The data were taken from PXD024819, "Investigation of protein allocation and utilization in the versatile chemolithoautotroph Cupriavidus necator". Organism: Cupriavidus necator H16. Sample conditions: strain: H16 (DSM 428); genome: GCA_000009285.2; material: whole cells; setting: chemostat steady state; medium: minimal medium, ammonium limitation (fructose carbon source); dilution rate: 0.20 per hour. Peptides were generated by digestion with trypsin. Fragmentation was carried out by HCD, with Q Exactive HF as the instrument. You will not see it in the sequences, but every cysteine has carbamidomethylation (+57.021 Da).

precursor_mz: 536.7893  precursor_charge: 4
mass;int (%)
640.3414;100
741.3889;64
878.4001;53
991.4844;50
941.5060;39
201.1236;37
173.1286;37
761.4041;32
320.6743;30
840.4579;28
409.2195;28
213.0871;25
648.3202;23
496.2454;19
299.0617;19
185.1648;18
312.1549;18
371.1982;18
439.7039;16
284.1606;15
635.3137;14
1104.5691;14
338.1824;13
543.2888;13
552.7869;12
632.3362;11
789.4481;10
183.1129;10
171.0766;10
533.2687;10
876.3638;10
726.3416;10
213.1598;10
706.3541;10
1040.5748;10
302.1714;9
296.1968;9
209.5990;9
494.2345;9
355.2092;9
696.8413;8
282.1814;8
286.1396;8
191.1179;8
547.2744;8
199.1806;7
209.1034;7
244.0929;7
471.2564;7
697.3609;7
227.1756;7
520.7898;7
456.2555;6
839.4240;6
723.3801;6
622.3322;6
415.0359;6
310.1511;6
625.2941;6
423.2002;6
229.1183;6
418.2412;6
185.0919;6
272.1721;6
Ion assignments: y6 (640.34), y7 (741.39), b9 (878.40), b10 (991.48), y9 (941.51), b2 (201.12), a2 (173.13), y6++ (320.67), y8 (840.46), b4 (409.22), b10++ (496.25), internal LV-CO (185.16), y7++ (371.20), b9++ (439.70), internal TVT-H2O (284.16), b6 (635.31), b11 (1104.57), b3 (338.18), y5 (543.29), b11++ (552.79), b2-H2O (183.11), internal LV (213.16), b7 (706.35), y10 (1040.57), internal TVT (302.17), internal PSTHA (494.23), y3 (355.21), internal GDL (286.14), internal LL-CO (199.18), internal HA (209.10), internal AGD (244.09), y9++ (471.26), internal LL (227.18), y10++ (520.79), y4 (456.26), y7-H2O (723.38), y6-H2O (622.33), internal THA (310.15), internal PSTH (423.20), internal DL (229.12), internal PS (185.09)
What it could be:
  VTHAPEAGDLLVTVTPSTHAK [0.99]
Mods: none | Theoretical neutral mass: 2143.1273 Da | Precursor error: +0.4 ppm | Intensity explained: 75% | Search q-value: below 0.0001 | From protein: Isoleucine--tRNA ligase (ileS, Q0K7A0) | Taxon: Cupriavidus necator | Observed mass: 2143.128 Da